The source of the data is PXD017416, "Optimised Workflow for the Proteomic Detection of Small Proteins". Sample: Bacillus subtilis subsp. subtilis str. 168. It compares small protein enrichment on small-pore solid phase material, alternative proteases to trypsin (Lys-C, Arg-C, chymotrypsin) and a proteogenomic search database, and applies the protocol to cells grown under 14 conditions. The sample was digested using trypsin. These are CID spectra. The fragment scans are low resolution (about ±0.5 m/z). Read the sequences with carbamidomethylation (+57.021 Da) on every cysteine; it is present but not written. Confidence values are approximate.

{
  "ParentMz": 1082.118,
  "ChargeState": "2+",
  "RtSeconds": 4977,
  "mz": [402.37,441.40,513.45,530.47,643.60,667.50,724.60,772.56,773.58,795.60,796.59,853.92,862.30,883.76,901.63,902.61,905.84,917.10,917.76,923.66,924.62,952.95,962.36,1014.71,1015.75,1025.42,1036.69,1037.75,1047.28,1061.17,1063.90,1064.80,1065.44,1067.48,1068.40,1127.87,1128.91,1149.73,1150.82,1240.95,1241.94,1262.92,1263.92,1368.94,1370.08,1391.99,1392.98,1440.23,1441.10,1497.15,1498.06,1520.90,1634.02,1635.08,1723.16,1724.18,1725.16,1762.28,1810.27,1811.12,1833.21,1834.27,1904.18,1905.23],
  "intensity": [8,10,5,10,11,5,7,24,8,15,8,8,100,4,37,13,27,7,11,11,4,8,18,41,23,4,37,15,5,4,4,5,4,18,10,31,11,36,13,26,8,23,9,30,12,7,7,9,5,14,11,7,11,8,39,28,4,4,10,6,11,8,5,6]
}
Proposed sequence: (+26)-ITLSPEGAQLLLEEIQAALK
Reliability: 0.90
Alternatives: nothing close
Modifications: an acetaldehyde adduct on the N-terminus
Theoretical neutral mass: 2162.2198 Da
Bond coverage: 16 of 19
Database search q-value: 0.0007
Neutral mass: 2162.221 Da
Order taken from the database: I1-T2, P5-E6, L19-K20
Explained peaks: 402.37 [y(4)], 441.40 [b(4)], 513.45 [y(5)-NH3], 530.47 [y(5)], 643.60 [y(6)], 667.50 [b(6)], 724.60 [b(7)], 772.56 [y(7)], 773.58 [y(7) iso1], 795.60 [b(8)], 796.59 [b(8) iso1], 862.30 [y(16)^2], 883.76 [y(8)-H2O], 901.63 [y(8)], 902.61 [y(8) iso1], 905.84 [y(17)^2], 923.66 [b(9)], 924.62 [b(9) iso1], 962.36 [y(18)^2], 1014.71 [y(9)], 1015.75 [y(9) iso1], 1036.69 [b(10)], 1037.75 [b(10) iso1], 1127.87 [y(10)], 1128.91 [y(10) iso1], 1149.73 [b(11)], 1150.82 [b(11) iso1], 1240.95 [y(11)], 1241.94 [y(11) iso1], 1262.92 [b(12)], 1263.92 [b(12) iso1], 1368.94 [y(12)], 1370.08 [y(12) iso1], 1391.99 [b(13)], 1497.15 [y(14)], 1498.06 [y(14) iso1], 1520.90 [b(14)], 1634.02 [b(15)], 1635.08 [b(15) iso1], 1723.16 [y(16)], 1724.18 [y(16) iso1], 1762.28 [b(16)], 1810.27 [y(17)], 1811.12 [y(17) iso1], 1833.21 [b(17)], 1834.27 [b(17) iso1], 1904.18 [b(18)]